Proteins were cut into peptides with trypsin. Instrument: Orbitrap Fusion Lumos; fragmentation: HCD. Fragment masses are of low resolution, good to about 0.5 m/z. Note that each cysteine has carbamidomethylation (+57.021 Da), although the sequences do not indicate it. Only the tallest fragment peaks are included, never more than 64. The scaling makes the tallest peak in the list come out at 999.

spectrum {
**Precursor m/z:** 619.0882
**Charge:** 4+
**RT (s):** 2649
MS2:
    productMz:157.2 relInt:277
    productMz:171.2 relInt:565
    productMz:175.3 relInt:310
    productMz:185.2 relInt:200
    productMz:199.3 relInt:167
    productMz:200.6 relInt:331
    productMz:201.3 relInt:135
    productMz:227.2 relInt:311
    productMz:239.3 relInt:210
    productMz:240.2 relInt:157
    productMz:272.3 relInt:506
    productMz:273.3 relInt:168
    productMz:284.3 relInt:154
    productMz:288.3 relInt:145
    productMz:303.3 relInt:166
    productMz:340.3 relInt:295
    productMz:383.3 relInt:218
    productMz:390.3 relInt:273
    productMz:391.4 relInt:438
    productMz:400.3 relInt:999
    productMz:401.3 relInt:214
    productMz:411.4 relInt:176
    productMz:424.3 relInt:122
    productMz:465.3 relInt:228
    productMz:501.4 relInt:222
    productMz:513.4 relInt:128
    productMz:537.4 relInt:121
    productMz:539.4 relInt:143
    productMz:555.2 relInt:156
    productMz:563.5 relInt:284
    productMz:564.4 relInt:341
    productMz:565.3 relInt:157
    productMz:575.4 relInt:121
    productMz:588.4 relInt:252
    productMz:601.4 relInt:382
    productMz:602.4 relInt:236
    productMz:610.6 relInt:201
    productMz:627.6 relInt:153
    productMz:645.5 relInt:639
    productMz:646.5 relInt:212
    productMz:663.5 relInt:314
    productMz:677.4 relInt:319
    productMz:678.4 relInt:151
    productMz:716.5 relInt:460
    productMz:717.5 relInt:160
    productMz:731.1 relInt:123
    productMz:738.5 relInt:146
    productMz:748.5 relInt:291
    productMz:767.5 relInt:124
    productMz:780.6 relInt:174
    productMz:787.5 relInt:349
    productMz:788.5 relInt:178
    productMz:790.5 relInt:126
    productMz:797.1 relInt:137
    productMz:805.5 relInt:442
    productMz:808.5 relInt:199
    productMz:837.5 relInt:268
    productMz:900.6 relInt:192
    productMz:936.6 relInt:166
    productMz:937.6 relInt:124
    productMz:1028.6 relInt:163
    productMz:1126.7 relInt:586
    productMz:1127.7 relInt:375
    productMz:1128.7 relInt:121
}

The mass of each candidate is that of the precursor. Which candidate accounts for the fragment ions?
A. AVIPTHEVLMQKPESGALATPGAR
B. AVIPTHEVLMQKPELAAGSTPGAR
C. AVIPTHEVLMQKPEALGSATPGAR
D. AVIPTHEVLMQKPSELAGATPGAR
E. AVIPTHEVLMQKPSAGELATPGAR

Pick B, AVIPTHEVLMQKPELAAGSTPGAR.

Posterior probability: 99%
Ion assignments: 175.3: y1, 303.3: y3, 400.3: y4, 200.6: y4++, 501.4: y5, 588.4: y6, 645.5: y7, 716.5: y8, 787.5: y9, 900.6: y10, 1126.7: y12, 731.1: y21+++, 171.2: b2, 284.3: b3, 748.5: b7, 424.3: b8++, 157.2: y1-H2O, 383.3: y4-NH3, 1028.6: b20-H2O++, 610.6: b11++ or b17+++, 401.3: y4 13C, 646.5: y7 13C, 717.5: y8 13C, 788.5: y9 13C, 1127.7: y12 13C